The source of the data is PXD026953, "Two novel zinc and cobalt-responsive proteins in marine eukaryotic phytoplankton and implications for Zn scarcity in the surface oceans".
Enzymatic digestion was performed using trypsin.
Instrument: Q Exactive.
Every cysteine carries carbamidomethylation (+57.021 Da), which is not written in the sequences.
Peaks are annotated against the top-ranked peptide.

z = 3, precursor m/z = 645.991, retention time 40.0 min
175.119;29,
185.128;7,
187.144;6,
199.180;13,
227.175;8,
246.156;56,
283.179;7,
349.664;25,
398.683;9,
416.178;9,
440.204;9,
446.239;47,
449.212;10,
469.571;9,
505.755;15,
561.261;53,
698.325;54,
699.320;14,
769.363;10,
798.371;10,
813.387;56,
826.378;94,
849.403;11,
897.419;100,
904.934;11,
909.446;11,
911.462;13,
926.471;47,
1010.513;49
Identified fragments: {"y1 +R": 175.119, "y2 +A": 246.156, "y4 +AE": 446.239, "y5 +D": 561.261, "y6 +H": 698.325, "y6^2": 349.664, "y7 +A": 769.363, "y8 +G": 826.378, "y9 +A": 897.419, "y9^2": 449.212, "y10 +L": 1010.513, "y10^2": 505.755, "b3 +KPG": 283.179, "b9": 813.387, "b10 +L": 926.471, "y9-18^2": 440.204, "b9-17^2": 398.683, "b10-17": 909.446, "internal LA": 185.128, "internal LL-28": 199.180, "internal LL": 227.175}
Candidate sequences:
1. KPGSGSNQGLLAGAHDAEAR (prob. 99%)
Chemical formula: C79H130N28O29 | Theoretical neutral mass: 1934.9559 Da | Bond coverage: 11 of 19 | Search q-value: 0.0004 | Protein match: V-type proton ATPase subunit a (THAPSDRAFT_40728, B8C2N9) | Observed mass: 1934.951 Da